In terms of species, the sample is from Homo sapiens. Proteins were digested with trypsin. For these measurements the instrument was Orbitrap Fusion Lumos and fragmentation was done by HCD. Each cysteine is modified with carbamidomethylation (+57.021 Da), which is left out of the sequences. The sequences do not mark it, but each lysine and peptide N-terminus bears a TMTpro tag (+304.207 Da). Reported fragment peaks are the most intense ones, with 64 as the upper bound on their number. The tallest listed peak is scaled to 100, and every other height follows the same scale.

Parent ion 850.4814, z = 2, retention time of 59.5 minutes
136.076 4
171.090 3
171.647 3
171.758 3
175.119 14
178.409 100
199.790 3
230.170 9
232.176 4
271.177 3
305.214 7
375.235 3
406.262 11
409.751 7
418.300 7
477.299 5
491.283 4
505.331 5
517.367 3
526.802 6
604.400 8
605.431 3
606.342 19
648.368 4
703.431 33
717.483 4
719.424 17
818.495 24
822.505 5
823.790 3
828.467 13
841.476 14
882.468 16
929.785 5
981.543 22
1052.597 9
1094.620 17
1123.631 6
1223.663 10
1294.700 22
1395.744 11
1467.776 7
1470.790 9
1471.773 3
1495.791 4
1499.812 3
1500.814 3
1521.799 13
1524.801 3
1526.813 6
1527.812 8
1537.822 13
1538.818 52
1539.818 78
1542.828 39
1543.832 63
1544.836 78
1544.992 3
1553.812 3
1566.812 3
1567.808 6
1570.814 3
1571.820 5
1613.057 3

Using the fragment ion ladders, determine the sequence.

The precursor's neutral mass is 1698.948 Da, given m/z 850.4814 and charge 2+.

Starting from water plus a proton (19.018), the y series reads from the C-terminus:
y1 175.119: +156.101 = R
y3 375.235: +200.116 = a mass that would fit L/I + S, or T + V
y(n) 648.368: +273.133 = a mass that would fit C(+57.02) + L/I
y(n) 882.468: +234.100 = a mass that would fit A + Y, or F + S, or H + P
y(n) 1094.620: +212.152 = a mass that would fit L/I + V
y(n) 1223.663: +129.043 = E
y(n) 1294.700: +71.037 = A
The whole peptide (MH+) lies 405.26 above the last y ion, matching T with the terminal +304.21

The b series is read from the N-terminus and starts from a proton (1.007):
b1 406.262: +405.255 = T with the terminal +304.21
b2 477.299: +71.037 = A
b3 606.342: +129.043 = E
b4 719.424: +113.082 = L/I
b5 818.495: +99.071 = V
b7 1052.597: +234.102 = a mass that would fit A + Y, or F + S, or H + P
b8 1123.631: +71.034 = A

Given the precursor mass, the b ion at 1123.631 and the y ion at 375.235 break bonds that are 202.10 apart: a mass that would fit A + M, or T + T

Combined: TAELV[234.102 Da]A[202.10 Da][200.116 Da]R. These steps give only the mass of each gap. Leu and Ile weigh the same, so both are written L.

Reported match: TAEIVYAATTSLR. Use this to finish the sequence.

Gap 234.102 -> YA (234.100)
Gap 202.10 -> TT (202.095)
Gap 200.116 -> SL (200.116)
Calculated mass 1698.948 Da; observed 1698.948 Da.

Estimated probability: 99%
Assigned peaks:
m/z 136.076: imm. Y
m/z 175.119: y1
m/z 271.177: y2-NH3
m/z 305.214: tag ion
m/z 375.235: y3
m/z 406.262: b1
m/z 477.299: b2
m/z 606.342: b3
m/z 648.368: y6
m/z 719.424: b4
m/z 818.495: b5
m/z 841.476: p-H2O 2+
m/z 882.468: y8
m/z 1052.597: b7
m/z 1094.620: y10
m/z 1123.631: b8
m/z 1223.663: y11
m/z 1294.700: y12